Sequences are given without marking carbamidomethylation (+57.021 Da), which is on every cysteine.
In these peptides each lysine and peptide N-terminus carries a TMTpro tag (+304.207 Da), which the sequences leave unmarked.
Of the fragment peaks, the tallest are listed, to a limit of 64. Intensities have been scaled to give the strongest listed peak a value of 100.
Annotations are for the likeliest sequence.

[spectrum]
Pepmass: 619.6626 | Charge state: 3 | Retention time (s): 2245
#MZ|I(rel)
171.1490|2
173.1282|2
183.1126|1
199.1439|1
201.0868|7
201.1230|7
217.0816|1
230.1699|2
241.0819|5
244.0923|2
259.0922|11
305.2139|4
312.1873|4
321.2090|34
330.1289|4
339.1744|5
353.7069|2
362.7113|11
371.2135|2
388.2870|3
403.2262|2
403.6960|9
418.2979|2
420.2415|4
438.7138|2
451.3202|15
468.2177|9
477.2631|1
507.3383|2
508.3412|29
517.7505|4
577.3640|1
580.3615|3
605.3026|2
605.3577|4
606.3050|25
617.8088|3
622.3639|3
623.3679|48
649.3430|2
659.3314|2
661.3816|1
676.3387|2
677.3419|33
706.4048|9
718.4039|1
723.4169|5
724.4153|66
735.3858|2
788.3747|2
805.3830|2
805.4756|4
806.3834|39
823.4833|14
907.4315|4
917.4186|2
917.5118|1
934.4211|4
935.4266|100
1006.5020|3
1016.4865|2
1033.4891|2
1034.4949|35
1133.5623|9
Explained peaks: 451.32 [y1], 508.34 [y2], 623.37 [y3], 312.19 [y3++], 724.42 [y4], 362.71 [y4++], 823.48 [y5], 420.24 [b1], 477.26 [b2], 606.31 [b3], 677.34 [b4], 806.38 [b5], 935.43 [b6], 1034.49 [b7], 1133.56 [b8], 605.36 [y3-H2O], 706.40 [y4-H2O], 353.71 [y4-H2O++], 805.48 [y5-H2O], 659.33 [b4-H2O], 788.37 [b5-H2O], 917.42 [b6-H2O], 1016.49 [b7-H2O], 649.34 [a4], 907.43 [a6], 1006.50 [a7], 171.15 [internal-VV-CO], 173.13 [internal-VT-CO], 183.11 [internal-VT-H2O], 199.14 [internal-VV], 201.09 [internal-EA], 201.12 [internal-VT], 217.08 [internal-TN(deam)], 241.08 [internal-EE-H2O], 259.09 [internal-EE], 330.13 [internal-EAE], 305.21 [intact tag]
Matches: {"DGEAEEVVTN(deam)GK": "99%"}
Modifications: deamidation on N10; Precursor mass error: -0.0 ppm; Intensity explained: 82%; Cleavages seen: 11 of 11; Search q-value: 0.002; Observed mass: 1855.966 Da

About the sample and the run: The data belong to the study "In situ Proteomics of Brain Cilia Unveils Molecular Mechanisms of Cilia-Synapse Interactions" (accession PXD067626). In terms of species, the sample is from Mus musculus. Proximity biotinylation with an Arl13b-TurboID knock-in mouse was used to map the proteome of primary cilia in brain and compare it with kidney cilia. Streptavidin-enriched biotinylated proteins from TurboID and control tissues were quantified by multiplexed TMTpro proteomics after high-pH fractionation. Experimental condition: extract: streptavidin-enriched biotinylated proteins; fraction: fraction 1. Enzyme: trypsin. The peptide ions were fragmented by HCD.